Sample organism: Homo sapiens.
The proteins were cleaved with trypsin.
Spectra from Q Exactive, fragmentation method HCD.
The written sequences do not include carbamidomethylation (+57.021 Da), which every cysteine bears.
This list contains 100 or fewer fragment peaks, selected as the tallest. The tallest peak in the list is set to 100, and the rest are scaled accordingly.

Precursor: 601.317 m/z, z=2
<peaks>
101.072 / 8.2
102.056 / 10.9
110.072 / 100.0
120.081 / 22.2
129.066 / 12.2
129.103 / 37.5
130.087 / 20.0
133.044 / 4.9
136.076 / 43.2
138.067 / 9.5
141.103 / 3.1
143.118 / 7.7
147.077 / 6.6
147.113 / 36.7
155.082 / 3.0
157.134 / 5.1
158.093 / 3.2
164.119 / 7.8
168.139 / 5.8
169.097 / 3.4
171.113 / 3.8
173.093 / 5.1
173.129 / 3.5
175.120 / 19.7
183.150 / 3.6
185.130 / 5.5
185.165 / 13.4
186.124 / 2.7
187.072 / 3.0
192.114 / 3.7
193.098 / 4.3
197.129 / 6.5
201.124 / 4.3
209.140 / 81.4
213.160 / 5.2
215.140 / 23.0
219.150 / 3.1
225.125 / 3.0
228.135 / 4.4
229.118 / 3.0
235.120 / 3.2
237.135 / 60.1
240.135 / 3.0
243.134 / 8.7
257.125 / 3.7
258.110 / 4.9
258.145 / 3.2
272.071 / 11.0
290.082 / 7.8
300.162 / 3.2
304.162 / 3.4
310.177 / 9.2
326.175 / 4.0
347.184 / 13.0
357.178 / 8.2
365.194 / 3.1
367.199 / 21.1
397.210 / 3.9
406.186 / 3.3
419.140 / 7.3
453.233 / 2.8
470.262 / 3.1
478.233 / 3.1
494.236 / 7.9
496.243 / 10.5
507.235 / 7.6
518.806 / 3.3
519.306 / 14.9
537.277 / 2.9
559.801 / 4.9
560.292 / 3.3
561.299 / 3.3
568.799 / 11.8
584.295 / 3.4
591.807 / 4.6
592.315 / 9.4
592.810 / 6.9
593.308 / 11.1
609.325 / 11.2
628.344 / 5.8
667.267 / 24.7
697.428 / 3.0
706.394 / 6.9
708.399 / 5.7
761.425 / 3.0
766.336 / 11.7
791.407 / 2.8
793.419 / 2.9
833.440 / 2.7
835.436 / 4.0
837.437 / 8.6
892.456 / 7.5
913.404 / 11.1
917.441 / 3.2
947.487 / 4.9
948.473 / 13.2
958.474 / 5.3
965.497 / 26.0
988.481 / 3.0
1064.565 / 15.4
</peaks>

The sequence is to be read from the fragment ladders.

The 2+ precursor at m/z 601.317 corresponds to a neutral mass of 1200.619 Da.

y series, reading in from the C-terminus, initial value water plus a proton (19.018):
y1 147.113: +128.095 = K
y2 310.177: +163.064 = Y
y3 367.199: +57.022 = G
y4 496.243: +129.044 = E
y5 609.325: +113.082 = L/I
y6 708.399: +99.074 = V
y7 837.437: +129.038 = E
y8 965.497: +128.060 = Q
y9 1064.565: +99.068 = V
Last y ion to MH+: 137.06 = H

Beginning at a proton (1.007), read the b ions from the N-terminus:
b2 237.135: +236.128 = possibly H + V (order not shown)
b3 365.194: +128.059 = Q
b4 494.236: +129.042 = E
b5 593.308: +99.072 = V
b6 706.394: +113.086 = L/I
b7 835.436: +129.042 = E
b8 892.456: +57.020 = G
Difference between MH+ less water and the last b ion: 291.16 = possibly K + Y (order not shown)

Matched peptide: HVQEVLEGYK. Calculated mass: 1200.614 Da. The mass differences alone cannot distinguish L from I.

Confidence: 0.99
Assignments: 101.072 imm. Q, 102.056 imm. E, 110.072 imm. H, 129.103 y1-H2O, 130.087 y1-NH3, 136.076 imm. Y, 147.113 y1, 185.165 internal VL-CO, 187.072 internal EG, 201.124 internal EV-CO, 209.140 a2, 213.160 internal VL, 215.140 internal LE-CO, 225.125 internal LE-H2O, 228.135 internal VQ, 229.118 internal EV, 237.135 b2, 243.134 internal LE, 258.110 internal QE, 310.177 y2, 347.184 b3-H2O, 357.178 internal VQE, 365.194 b3, 367.199 y3, 470.262 internal QEVL, 478.233 y4-H2O, 494.236 b4, 496.243 y4, 592.315 parent-H2O++, 593.308 b5, 609.325 y5, 706.394 b6, 708.399 y6, 835.436 b7, 837.437 y7, 892.456 b8, 947.487 y8-H2O, 948.473 y8-NH3, 965.497 y8, 1064.565 y9